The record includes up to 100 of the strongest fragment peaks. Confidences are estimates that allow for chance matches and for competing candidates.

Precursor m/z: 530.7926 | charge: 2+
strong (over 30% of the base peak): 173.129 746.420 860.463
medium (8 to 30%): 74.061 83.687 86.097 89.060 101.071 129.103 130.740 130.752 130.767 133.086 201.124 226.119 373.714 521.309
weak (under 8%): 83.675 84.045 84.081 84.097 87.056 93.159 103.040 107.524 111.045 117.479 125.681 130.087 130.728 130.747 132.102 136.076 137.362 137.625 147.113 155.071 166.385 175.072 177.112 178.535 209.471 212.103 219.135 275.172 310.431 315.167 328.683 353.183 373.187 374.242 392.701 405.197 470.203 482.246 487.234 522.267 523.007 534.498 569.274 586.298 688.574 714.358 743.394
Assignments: 147.113 is y1 | 275.172 is y2 | 374.242 is y3 | 521.309 is y4 | 746.420 is y6 | 373.714 is y6^2 | 860.463 is y7 | 201.124 is b2 | 315.167 is b3 | 129.103 is y1-H2O | 130.087 is y1-NH3 | 522.267 is b5-H2O | 74.061 is a1 | 173.129 is a2 | 212.103 is internal NP | 226.119 is internal PQ | 373.187 is internal PQF | 487.234 is internal NPQF | 84.045 is immonium Q-NH3 | 84.081 is immonium K-NH3 | 87.056 is immonium N | 101.071 is immonium Q
Candidate: TVNPQFVQK
Probability: 99%
Mods: none
Elemental formula: C48H77N13O14
Precursor error: -0.6 ppm
Intensity explained: 65%
Backbone bonds with an ion: 6 of 8
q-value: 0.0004
Protein: COP9 signalosome complex subunit 3 (COPS3, Q9UNS2)
Protein positions: 398-406
Species: Homo sapiens
Observed mass: 1059.571 Da
Order not fixed by the main ion series: T1-V2, P4-Q5

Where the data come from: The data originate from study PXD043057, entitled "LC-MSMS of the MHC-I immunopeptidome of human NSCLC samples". Sampled organism(s): Homo sapiens. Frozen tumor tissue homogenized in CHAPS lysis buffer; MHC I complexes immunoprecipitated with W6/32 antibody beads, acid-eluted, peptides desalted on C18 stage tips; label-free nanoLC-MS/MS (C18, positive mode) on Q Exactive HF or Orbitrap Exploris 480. Sample conditions: material: lung tumor tissue; clinical group: non-small cell lung carcinoma; extract: MHC class I immunoprecipitation (W6/32), eluted peptides. Take into account that no protease digestion was applied to these peptides.